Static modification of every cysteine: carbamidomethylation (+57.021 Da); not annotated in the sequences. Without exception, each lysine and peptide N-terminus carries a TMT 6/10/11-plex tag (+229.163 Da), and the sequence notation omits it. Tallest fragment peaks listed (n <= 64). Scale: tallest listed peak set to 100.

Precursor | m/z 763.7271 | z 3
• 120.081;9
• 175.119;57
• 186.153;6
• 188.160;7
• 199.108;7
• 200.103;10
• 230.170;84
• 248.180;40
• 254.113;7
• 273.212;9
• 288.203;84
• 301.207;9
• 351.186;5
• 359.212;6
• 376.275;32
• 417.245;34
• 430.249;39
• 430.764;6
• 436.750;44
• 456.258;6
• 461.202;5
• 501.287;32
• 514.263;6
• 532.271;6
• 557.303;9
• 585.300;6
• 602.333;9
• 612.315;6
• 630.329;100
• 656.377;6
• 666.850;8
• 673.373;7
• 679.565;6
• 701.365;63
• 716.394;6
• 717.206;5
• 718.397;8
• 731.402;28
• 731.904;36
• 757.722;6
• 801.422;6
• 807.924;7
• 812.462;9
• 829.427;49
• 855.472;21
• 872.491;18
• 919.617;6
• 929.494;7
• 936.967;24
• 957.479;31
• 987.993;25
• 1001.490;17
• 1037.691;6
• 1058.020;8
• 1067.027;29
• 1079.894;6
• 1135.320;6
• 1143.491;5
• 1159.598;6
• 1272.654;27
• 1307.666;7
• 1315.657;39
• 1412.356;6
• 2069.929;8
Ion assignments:
  175.12 y1 +R
  288.20 y2 +L
  417.25 y3 +E
  532.27 y4 +D
  872.49 y7 +ALR
  436.75 y7^2
  666.85 y11^2
  301.21 b1 +A
  430.25 b2 +Q[Deamidated]
  501.29 b3 +A
  630.33 b4 +E
  701.37 b5 +A
  829.43 b6 +Q
  957.48 b7 +Q
  936.97 b15^2
  1001.49 b16^2 +E
  514.26 y4-H2O
  855.47 y7-NH3
  1315.66 y11-NH3
  612.32 b4-H2O
  273.21 a1
  602.33 a4
  673.37 a5
  929.49 a7
  757.72 parent-H2O^3
  199.11 PT internal
  200.10 AQ internal
  456.26 DALR internal
  461.20 PTFD internal
  120.08 imm(F)
  230.17 cleaved tag
Best match: AQ[Deamidated]AEAQQPTFDALRDELR [very high]
Calculated mass: 2288.1600 Da
Intensity explained: 69%
Bonds covered: 12 of 17
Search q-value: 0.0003
Protein: Plectin (PLEC, Q15149)
Protein positions: 1274-1291
Neutral mass: 2288.159 Da

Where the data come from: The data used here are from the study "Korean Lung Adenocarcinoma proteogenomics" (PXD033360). In terms of species, the sample is from Homo sapiens. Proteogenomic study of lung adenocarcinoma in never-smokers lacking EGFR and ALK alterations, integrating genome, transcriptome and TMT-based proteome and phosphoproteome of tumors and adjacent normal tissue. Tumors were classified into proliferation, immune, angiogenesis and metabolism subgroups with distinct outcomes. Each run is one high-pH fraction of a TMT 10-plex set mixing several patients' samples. The sample: material: lung tissue; clinical group: never-smoker lung adenocarcinoma without EGFR or ALK alteration; extract: tryptic peptides, high-pH reversed-phase fraction, global proteome; fraction: 11. Protease: trypsin. Instrument: Q Exactive (fragmentation by HCD).